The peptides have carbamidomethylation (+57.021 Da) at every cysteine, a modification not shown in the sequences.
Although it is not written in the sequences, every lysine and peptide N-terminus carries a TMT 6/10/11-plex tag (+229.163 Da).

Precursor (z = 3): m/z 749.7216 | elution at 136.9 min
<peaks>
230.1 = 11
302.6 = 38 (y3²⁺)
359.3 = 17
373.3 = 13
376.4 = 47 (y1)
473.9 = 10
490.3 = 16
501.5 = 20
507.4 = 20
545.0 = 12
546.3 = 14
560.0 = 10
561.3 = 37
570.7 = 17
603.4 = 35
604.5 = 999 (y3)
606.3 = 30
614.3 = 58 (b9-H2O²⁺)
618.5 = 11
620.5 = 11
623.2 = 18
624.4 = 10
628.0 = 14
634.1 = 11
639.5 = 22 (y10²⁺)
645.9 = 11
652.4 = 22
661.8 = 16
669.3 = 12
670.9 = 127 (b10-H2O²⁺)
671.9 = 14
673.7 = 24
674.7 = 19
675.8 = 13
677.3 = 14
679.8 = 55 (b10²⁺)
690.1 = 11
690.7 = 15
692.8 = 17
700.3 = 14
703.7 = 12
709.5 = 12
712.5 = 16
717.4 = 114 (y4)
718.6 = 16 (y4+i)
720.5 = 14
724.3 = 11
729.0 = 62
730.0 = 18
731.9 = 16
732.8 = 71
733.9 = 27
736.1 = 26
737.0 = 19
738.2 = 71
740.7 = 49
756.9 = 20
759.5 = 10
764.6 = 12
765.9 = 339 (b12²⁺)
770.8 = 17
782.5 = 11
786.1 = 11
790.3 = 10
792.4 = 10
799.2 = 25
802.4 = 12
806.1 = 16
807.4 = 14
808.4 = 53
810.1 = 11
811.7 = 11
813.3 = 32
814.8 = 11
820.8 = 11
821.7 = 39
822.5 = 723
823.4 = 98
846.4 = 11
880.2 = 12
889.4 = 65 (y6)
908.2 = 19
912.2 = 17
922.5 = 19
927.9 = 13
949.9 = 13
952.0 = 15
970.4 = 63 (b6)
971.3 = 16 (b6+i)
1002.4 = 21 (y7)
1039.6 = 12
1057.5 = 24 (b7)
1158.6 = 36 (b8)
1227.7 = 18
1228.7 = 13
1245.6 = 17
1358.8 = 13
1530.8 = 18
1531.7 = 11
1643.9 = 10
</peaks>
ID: MMLDSYSTSLN(+0.98)GIPMK
Match probability: 0.95
Modified residues: deamidation on N11 | Theoretical neutral mass: 2246.1402 Da | Precursor mass error: +1.2 ppm | Matched intensity: 46% | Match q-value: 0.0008 | Protein: Integral membrane protein (PAPYR_4667, A0ABQ8ULN5) | Position in protein: 6-21 | Order not fixed by the main ion series: M1-Y6, N11-G12, P14-M15

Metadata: Organism: Paratrimastix pyriformis. Sample details: material: cells; tmt channels: differential centrifugation subcellular fractions (LOPIT). Protease used: trypsin. Acquisition: CID on Orbitrap Fusion. MS2 resolution: low (0.5 m/z tolerance).